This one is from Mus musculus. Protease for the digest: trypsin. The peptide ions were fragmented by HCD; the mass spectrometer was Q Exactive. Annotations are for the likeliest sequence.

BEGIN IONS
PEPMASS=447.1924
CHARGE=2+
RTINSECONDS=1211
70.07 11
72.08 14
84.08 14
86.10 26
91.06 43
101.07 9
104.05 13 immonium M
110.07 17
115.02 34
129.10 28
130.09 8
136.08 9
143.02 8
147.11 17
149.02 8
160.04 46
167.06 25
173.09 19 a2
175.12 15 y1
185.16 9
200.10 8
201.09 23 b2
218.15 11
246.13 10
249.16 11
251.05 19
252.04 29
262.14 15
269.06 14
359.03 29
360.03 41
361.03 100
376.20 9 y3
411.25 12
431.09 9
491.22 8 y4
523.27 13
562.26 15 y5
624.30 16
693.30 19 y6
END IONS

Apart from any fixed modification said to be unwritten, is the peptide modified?
No.

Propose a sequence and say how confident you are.
AEMADSNR - 99%

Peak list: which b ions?
b2.

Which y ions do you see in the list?
y1, y3, y4, y5 and y6.